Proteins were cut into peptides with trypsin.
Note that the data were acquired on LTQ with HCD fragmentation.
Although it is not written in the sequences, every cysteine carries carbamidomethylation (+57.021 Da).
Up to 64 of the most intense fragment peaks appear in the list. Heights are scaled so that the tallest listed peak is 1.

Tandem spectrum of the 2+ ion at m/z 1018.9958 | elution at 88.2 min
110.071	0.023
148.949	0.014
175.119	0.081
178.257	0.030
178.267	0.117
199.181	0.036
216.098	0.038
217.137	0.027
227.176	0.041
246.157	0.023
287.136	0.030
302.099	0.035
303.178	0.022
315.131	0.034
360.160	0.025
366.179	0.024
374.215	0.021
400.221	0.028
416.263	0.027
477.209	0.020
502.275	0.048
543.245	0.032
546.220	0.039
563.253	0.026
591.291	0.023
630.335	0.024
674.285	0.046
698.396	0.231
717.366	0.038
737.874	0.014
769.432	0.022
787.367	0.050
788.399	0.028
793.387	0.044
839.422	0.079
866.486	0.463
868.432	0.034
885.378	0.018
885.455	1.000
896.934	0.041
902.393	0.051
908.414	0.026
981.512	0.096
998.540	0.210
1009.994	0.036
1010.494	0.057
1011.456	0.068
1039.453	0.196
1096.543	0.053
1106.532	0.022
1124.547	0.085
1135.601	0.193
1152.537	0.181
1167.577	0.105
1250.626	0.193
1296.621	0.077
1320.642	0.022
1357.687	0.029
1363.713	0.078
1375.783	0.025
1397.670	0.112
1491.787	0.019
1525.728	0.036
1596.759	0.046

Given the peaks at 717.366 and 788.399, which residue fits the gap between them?
The difference is 71.033, which corresponds to alanine (A), residue mass 71.037.

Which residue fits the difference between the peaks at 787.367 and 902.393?
gap=115.026; residue=aspartate (D); residue mass=115.027

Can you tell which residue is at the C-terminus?
Arginine (R)

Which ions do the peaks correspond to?
175.12 is y1 +R; 246.16 is y2 +A; 374.22 is y3 +Q; 502.28 is y5 +GA; 630.34 is y6 +Q; 717.37 is y7 +S; 788.40 is y8 +A; 885.46 is y9 +P; 998.54 is y10 +L; 1135.60 is y11 +H; 1250.63 is y12 +D; 1363.71 is y13 +I; 839.42 is y16²⁺ +GEQ; 896.93 is y17²⁺ +D; 360.16 is b3 +MLD; 546.22 is b5 +GE; 674.29 is b6 +Q; 787.37 is b7 +I; 902.39 is b8 +D; 1039.45 is b9 +H; 1152.54 is b10 +L; 868.43 is y9-NH3; 981.51 is y10-NH3; 737.87 is y14-NH3²⁺; 217.14 is a2; 1011.46 is a9; 1124.55 is a10; 1009.99 is p-H2O²⁺; 216.10 is internal SQ; 287.14 is internal ASQ; 302.10 is internal DGE; 315.13 is internal GEQ; 366.18 is internal IDH; 110.07 is Imm-H; 1010.49 is p-H2O²⁺ iso1

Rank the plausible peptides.
MLDGEQIDHLPASQGAQAR
Probability correct: 99%